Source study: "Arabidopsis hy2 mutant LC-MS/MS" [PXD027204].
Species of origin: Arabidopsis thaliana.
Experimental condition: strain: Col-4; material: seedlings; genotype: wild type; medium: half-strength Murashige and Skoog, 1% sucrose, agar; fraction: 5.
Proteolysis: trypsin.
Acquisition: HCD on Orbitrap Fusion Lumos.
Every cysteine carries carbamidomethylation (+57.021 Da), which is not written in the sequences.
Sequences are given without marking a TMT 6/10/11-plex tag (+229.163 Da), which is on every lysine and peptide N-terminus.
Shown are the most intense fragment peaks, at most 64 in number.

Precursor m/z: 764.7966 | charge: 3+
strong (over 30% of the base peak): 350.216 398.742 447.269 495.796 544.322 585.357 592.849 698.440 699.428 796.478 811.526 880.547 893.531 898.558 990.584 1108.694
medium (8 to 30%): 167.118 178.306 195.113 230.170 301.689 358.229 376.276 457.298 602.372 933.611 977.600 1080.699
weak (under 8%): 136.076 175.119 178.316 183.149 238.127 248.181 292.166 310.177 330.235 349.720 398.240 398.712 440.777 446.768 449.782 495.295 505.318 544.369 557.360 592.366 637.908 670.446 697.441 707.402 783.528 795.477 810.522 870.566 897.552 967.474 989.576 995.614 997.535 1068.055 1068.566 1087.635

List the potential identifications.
{"QVQLLSPIPPPPPPPEK": "99%"}

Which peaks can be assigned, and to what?
y1 376.276, y2 505.318, y3 602.372, y3++ 301.689, y4 699.428, y4++ 350.216, y5 796.478, y5++ 398.742, y6 893.531, y6++ 447.269, y7 990.584, y7++ 495.796, y8 1087.635, y8++ 544.322, y9++ 592.849, b1 358.229, b2 457.298, b3 585.357, b4 698.440, b5 811.526, b6 898.558, b7 995.614, b8 1108.694, b6-H2O 880.547, b7-H2O 977.600, a1 330.235, a3 557.360, a4 670.446, a5 783.528, a6 870.566, a8 1080.699, int. PP-CO 167.118, int. PP 195.113, int. PPP 292.166, whole tag 230.170

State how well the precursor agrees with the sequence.
The mass error is +0.9 ppm, as the calculated m/z is 764.7959.